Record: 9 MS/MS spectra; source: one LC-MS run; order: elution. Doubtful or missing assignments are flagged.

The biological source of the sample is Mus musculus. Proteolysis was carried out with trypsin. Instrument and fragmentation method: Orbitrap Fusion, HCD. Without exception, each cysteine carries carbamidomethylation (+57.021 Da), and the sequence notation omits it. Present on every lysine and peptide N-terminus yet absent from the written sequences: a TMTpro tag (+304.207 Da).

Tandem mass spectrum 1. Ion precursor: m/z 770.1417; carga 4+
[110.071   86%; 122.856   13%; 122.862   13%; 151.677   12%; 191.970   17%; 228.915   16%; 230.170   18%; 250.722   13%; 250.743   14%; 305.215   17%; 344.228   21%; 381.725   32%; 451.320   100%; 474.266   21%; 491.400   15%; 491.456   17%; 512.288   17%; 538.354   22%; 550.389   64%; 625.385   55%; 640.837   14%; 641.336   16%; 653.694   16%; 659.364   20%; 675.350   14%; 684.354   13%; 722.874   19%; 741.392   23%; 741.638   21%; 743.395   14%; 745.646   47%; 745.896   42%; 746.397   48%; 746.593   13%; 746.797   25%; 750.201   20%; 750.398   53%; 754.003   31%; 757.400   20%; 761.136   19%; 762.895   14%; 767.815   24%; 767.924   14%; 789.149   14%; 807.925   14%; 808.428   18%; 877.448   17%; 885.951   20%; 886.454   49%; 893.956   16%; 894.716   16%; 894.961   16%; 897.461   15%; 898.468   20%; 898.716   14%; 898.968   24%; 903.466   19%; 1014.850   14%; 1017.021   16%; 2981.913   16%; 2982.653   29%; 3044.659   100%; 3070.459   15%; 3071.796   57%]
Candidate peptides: {"RQLS[Phospho]HDQESVGPPSLDGQHSSK": "90%"}
Modified residues: phosphorylation on S4; Explained intensity: 32%; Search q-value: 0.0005; Source protein: Rho GTPase-activating protein 21 (Arhgap21, Q6DFV3); Residues the ladder does not order: R1-V10, G11-D16, G17-Q18
Fragment annotation: 110.071: imm(H), 305.215: intact tag, 381.725: y4 2+, 451.320: y1, 474.266: y6 2+, 512.288: b6-H3PO4 2+, 538.354: y2, 625.385: y3, 640.837: b8-H3PO4 2+, 641.336: b8-H3PO4 2+ M+1, 684.354: b9-H3PO4 2+, 745.646: parent-H3PO4 4+, 745.896: parent-H3PO4 4+ M+1, 757.400: y12 2+, 1017.021: b16-H3PO4 2+

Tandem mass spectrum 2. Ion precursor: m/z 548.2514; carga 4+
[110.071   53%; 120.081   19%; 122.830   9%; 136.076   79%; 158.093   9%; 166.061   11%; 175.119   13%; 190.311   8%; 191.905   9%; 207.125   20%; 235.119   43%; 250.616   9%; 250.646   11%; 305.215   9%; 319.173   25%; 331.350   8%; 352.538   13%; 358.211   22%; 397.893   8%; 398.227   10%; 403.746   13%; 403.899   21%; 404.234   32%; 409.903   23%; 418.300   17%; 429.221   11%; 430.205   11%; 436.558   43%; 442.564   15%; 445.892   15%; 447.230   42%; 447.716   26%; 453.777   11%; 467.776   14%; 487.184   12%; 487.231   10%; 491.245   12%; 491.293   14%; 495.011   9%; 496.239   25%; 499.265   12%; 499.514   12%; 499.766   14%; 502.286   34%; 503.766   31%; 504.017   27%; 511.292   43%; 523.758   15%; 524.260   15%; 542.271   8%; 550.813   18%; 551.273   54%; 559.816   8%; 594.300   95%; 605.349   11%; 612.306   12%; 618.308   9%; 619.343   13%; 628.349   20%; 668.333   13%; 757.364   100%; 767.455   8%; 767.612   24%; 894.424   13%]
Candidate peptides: {"IYRS[Phospho]QS[Phospho]PHYFQSGR": "98%"}
Modified residues: phosphorylation on S4 and phosphorylation on S6; Explained intensity: 52%; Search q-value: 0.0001; Source protein: G patch domain-containing protein 8 (Gpatch8, A2A6A1); Residues the ladder does not order: Y2-S6, S12-G13
Fragment annotation: 110.071: imm(H), 120.081: imm(F), 136.076: imm(Y), 158.093: y1-NH3, 175.119: y1, 207.125: internal PH-CO, 235.119: internal PH, 305.215: intact tag, 319.173: y3, 403.746: b4-H3PO4 2+, 418.300: b1, 429.221: y4-H2O, 430.205: y4-NH3, 447.230: y4, 447.716: y7 2+, 467.776: b5-H3PO4 2+, 496.239: y8 2+, 523.758: parent-H3PO4 4+, 551.273: b6-H3PO4 2+, 594.300: y5, 668.333: b8-H3PO4 2+, 757.364: y6, 894.424: y7

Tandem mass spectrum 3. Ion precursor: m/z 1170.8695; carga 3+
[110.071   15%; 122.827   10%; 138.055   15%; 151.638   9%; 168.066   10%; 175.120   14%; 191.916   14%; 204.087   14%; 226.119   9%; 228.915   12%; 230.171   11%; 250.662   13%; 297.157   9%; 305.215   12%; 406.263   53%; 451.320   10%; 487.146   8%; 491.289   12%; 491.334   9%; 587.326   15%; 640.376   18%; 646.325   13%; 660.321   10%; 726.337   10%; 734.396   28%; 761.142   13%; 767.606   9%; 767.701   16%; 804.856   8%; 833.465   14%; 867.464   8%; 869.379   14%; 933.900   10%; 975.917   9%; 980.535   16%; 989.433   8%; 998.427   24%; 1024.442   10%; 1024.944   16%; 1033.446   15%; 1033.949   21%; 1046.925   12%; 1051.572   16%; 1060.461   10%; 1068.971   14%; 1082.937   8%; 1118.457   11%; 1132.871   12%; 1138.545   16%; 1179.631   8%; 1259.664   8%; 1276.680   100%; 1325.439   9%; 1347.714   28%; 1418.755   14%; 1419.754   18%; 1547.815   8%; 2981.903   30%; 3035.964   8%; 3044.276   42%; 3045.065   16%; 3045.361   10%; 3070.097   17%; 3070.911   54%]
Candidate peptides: {"TPHGTS[Phospho]EEGHCEEEQAAPQAFVFGQNLR": "70%", "TPHGT[Phospho]SEEGHCEEEQAAPQAFVFGQNLR": "30%"}
The fragments leave the site open.
Source protein: Ran-binding protein 3 (Ranbp3, Q9CT10)
Fragment annotation for the first candidate: 110.071: imm(H), 175.120: y1, 226.119: internal PQ, 297.157: internal APQ, 305.215: intact tag, 406.263: b1, 587.326: y5, 640.376: b3, 660.321: b10-H3PO4 2+, 734.396: y6, 804.856: b12-H3PO4 2+, 833.465: y7, 867.464: b6-H3PO4, 869.379: b13-H3PO4 2+, 933.900: b14-H3PO4 2+, 980.535: y8, 1033.446: b16-H3PO4 2+, 1033.949: b16-H3PO4 2+ M+1, 1046.925: b15 2+, 1051.572: y9, 1068.971: b17-H3PO4 2+, 1179.631: y10, 1259.664: y11-NH3, 1276.680: y11, 1347.714: y12, 1418.755: y13, 1419.754: y13 M+1

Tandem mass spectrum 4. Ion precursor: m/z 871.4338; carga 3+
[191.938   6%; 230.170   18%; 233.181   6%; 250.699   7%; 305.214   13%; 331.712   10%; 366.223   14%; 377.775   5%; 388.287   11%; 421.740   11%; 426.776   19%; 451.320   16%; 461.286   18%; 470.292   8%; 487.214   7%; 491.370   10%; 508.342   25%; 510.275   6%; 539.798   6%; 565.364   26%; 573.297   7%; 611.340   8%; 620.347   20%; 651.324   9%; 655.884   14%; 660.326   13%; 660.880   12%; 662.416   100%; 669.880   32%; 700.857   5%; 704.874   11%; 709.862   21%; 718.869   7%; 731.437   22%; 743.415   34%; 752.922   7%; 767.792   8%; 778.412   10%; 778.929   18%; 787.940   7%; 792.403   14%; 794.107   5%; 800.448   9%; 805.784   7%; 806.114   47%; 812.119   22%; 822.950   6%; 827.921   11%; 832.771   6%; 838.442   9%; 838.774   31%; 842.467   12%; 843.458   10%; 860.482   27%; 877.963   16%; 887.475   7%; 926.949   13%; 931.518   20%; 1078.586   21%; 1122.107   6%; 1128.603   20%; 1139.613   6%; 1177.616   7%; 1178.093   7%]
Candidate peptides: {"KDS[Phospho]GSSSVFAES[Phospho]PGGK": "40%", "KDSGSSS[Phospho]VFAES[Phospho]PGGK": "25%", "KDSGSS[Phospho]SVFAES[Phospho]PGGK": "20%", "KDSGS[Phospho]SSVFAES[Phospho]PGGK": "10%"}
The fragments leave the site open.
Source protein: SRC kinase signaling inhibitor 1 (Srcin1, Q9QWI6)
Fragment annotation for the first candidate: 305.214: intact tag, 331.712: y4 2+, 366.223: y5-H3PO4 2+, 426.776: b2 2+, 451.320: y1, 461.286: b3-H3PO4 2+, 508.342: y2, 510.275: b3 2+, 539.798: y8-H3PO4 2+, 565.364: y3, 573.297: b5-H2O 2+, 620.347: b7-H3PO4 2+, 660.326: b7-H2O 2+, 662.416: y4, 669.880: b8-H3PO4 2+, 709.862: b8-H2O 2+, 718.869: b8 2+, 731.437: y5-H3PO4, 743.415: b9-H3PO4 2+, 778.929: b10-H3PO4 2+, 792.403: b9 2+, 827.921: b10 2+, 838.774: parent-H3PO4 3+, 843.458: b11-H3PO4 2+, 860.482: y6-H3PO4, 926.949: b12-H3PO4 2+, 931.518: y7-H3PO4, 1078.586: y8-H3PO4

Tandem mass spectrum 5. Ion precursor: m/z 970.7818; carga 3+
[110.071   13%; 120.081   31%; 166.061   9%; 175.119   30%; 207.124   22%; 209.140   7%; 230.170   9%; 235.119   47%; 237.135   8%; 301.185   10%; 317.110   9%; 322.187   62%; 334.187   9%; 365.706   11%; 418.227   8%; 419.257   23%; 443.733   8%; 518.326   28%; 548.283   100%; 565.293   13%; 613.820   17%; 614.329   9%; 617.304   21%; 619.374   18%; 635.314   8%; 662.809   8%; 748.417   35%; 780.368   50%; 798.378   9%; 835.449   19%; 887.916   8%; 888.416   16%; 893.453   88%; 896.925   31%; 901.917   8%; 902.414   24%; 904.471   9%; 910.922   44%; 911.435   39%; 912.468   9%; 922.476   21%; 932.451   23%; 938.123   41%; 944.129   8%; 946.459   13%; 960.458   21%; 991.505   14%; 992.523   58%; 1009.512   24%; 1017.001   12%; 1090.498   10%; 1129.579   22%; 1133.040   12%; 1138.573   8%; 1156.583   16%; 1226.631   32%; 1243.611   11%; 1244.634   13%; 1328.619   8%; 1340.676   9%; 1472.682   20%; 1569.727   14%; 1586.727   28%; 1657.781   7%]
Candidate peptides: {"NVTESSSFSGGDNPHVLYS[Phospho]PEFR": "99%"}
Modified residues: phosphorylation on S19; Explained intensity: 80%; Source protein: Myelin-associated glycoprotein (Mag, P20917); Residues the ladder does not order: G10-D12, P14-H15, Y18-S19, P20-E21
Fragment annotation: 110.071: imm(H), 120.081: imm(F), 175.119: y1, 207.124: internal PH-CO, 209.140: internal HV-CO, 235.119: internal PH, 237.135: internal HV, 317.110: internal SGGD, 322.187: y2, 334.187: internal PHV, 419.257: b1, 518.326: b2, 548.283: y4, 565.293: y9-H3PO4 2+, 613.820: y10-H3PO4 2+, 617.304: y5-H3PO4, 619.374: b3, 662.809: y10 2+, 748.417: b4, 780.368: y6-H3PO4, 835.449: b5, 893.453: y7-H3PO4, 901.917: b15-H2O 2+, 902.414: b15-NH3 2+, 904.471: b6-H2O, 910.922: b15 2+, 922.476: b6, 938.123: parent-H3PO4 3+, 960.458: b16 2+, 991.505: b7-H2O, 992.523: y8-H3PO4, 1009.512: b7, 1017.001: b17 2+, 1090.498: y8, 1129.579: y9-H3PO4, 1133.040: b19-H3PO4 2+, 1138.573: b8-H2O, 1156.583: b8, 1226.631: y10-H3PO4, 1243.611: b9, 1340.676: y11-H3PO4, 1472.682: b12, 1586.727: b13

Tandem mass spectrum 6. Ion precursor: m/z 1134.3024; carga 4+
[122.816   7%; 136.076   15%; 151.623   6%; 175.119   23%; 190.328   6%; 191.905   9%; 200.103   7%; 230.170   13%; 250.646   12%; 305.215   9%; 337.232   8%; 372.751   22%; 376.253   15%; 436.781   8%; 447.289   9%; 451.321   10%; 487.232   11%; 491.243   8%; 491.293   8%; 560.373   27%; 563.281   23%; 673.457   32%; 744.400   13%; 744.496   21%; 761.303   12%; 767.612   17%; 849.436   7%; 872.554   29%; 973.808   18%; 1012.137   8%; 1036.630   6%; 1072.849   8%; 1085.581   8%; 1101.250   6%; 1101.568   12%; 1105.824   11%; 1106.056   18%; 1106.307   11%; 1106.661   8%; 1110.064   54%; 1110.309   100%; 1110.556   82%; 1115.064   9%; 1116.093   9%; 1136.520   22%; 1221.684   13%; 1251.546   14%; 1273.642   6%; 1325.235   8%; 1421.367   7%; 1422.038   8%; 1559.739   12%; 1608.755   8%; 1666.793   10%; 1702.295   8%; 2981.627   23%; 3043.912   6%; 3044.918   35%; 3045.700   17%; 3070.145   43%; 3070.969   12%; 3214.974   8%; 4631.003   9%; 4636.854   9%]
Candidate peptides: {"AALLAQYADVTDEEDEADKKDDAGAS[Phospho]TANVSSDR": "45%", "AALLAQYADVTDEEDEADKKDDAGAST[Phospho]ANVSSDR": "30%", "AALLAQYADVT[Phospho]DEEDEADKKDDAGASTANVSSDR": "15%"}
The fragments leave the site open.
Source protein: Coiled-coil domain-containing protein 43 (Ccdc43, Q9CR29)
Fragment annotation for the first candidate: 136.076: imm(Y), 175.119: y1, 200.103: internal AGA, 305.215: intact tag, 376.253: b1, 447.289: b2, 560.373: b3, 563.281: y5, 673.457: b4, 744.496: b5, 872.554: b6, 1106.661: b8, 1221.684: b9

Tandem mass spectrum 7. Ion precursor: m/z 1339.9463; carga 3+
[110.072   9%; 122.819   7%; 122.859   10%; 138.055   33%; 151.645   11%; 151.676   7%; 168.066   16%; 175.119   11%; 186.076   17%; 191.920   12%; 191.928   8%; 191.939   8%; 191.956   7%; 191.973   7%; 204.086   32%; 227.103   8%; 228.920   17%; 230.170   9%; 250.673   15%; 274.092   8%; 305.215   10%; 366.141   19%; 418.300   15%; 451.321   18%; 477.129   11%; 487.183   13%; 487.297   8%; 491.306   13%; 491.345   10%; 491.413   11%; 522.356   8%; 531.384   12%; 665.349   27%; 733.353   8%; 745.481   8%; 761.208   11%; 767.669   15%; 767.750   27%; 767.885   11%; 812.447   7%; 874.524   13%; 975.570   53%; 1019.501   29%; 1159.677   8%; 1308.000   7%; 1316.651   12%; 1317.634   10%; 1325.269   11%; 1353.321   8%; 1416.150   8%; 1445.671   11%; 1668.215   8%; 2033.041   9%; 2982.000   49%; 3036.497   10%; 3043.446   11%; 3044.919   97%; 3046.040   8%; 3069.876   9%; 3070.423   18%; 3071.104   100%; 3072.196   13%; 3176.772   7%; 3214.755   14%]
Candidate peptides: no confident match

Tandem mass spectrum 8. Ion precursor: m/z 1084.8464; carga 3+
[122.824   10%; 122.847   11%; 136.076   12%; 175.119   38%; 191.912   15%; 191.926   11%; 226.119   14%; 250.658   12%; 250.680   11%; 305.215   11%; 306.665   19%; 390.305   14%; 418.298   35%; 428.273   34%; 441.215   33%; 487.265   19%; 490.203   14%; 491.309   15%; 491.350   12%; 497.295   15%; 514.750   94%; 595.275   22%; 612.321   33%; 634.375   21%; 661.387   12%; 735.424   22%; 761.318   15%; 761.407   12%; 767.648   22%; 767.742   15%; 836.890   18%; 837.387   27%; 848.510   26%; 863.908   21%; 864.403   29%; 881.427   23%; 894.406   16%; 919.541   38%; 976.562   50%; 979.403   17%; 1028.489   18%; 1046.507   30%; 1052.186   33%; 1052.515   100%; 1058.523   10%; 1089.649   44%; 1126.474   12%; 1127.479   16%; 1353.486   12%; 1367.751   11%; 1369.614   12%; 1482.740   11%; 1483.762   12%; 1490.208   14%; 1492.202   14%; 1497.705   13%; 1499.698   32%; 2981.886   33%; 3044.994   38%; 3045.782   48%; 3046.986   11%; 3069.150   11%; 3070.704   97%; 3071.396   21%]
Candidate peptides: {"ISETLAGIYDDNSLSQDFPGDDS[Phospho]PRR": "99%"}
Modified residues: phosphorylation on S23; Explained intensity: 56%; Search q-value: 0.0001; Source protein: Splicing factor, arginine/serine-rich 19 (Scaf1, Q5U4C3); Residues the ladder does not order: S2-E3, Y9-D10, D11-D17, P19-D22, P24-R25
Fragment annotation: 136.076: imm(Y), 175.119: y1, 305.215: intact tag, 306.665: y5-H3PO4 2+, 390.305: a1, 418.298: b1, 428.273: y3, 441.215: y8-H3PO4 2+, 490.203: y8 2+, 497.295: y4-H3PO4, 514.750: y9-H3PO4 2+, 595.275: y4, 612.321: y5-H3PO4, 634.375: b3, 735.424: b4, 836.890: y15-H3PO4 2+, 837.387: y15-H3PO4 2+ M+1, 848.510: b5, 881.427: y8-H3PO4, 894.406: y16-H3PO4 2+, 919.541: b6, 976.562: b7, 979.403: y8, 1028.489: y9-H3PO4, 1052.186: parent-H3PO4 3+, 1052.515: parent-H3PO4 3+ M+1, 1089.649: b8, 1126.474: y9, 1127.479: y9 M+1, 1367.751: b10

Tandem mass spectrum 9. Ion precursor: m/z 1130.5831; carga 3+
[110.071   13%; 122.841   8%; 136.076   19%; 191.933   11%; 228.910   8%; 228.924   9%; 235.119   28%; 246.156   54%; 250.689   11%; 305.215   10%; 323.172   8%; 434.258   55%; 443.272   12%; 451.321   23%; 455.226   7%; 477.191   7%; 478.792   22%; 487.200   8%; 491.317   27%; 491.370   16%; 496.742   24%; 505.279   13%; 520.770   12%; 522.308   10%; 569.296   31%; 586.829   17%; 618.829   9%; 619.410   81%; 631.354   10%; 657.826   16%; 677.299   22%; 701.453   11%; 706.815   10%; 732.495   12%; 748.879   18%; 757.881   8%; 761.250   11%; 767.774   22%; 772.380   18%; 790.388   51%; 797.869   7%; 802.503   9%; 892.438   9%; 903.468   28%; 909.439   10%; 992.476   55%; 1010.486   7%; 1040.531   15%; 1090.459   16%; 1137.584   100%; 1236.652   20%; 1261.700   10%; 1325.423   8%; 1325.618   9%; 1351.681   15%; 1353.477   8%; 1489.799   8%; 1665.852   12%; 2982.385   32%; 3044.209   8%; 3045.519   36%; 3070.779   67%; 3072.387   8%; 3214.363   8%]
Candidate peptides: {"SVPLTT[Phospho]ASEAVEVTLSDSGGQEDLPAK": "35%", "SVPLTTASEAVEVTLSDS[Phospho]GGQEDLPAK": "10%", "SVPLTTASEAVEVTLS[Phospho]DSGGQEDLPAK": "5%", "another sequence or form": "50%"}
The fragments leave the site open.
Fragment annotation for the first candidate: 305.215: intact tag, 451.321: y1, 491.317: b2, 619.410: y3, 701.453: b4, 732.495: y4, 802.503: b5